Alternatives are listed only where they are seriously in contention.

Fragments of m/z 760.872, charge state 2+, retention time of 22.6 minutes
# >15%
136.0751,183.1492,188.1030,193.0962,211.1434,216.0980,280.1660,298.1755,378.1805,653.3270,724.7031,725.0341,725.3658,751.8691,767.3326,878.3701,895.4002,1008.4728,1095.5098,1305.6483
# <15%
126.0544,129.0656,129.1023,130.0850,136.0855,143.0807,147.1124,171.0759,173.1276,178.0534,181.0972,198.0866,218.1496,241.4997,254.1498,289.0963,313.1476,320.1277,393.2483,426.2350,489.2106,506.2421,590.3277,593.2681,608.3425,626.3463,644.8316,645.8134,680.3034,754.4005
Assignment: NTPISIQSSSQC[Carbamidomethyl]AK
Chance of being right: 0.99
Molecular formula: C61H105N19O24S; Monoisotopic mass: 1519.7301 Da; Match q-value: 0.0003; Observed mass: 1519.729 Da; Residues the ladder does not order: N1-T2
Peaks accounted for: 129.1023 (y1-H2O); 130.0850 (y1-NH3); 147.1124 (y1); 183.1492 (int(PI-CO)); 188.1030 (a2); 198.0866 (b2-H2O); 211.1434 (int(PI)); 216.0980 (b2); 218.1496 (y2); 280.1660 (int(PIS-H2O)); 289.0963 (int(QC[Carbamidomethyl])); 298.1755 (int(PIS)); 313.1476 (b3); 378.1805 (y3); 426.2350 (b4); 489.2106 (y4-NH3); 506.2421 (y4); 593.2681 (y5); 608.3425 (b6-H2O); 626.3463 (b6); 653.3270 (y12²⁺); 680.3034 (y6); 751.8691 (precursor-H2O²⁺); 754.4005 (b7); 767.3326 (y7); 878.3701 (y8-NH3); 895.4002 (y8); 1008.4728 (y9); 1095.5098 (y10); 1305.6483 (y12)

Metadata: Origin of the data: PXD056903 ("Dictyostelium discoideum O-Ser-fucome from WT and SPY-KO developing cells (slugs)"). Sample: Dictyostelium discoideum. Recorded for this sample: strain: AX3; genotype: wild type; treatment: immunoprecipitation with anti-O-Ser-fucose antibody; extract: anti-FOS immunoprecipitate. The enzyme used for digestion was trypsin. Precursors were fragmented using HCD; instrument: Q Exactive Plus.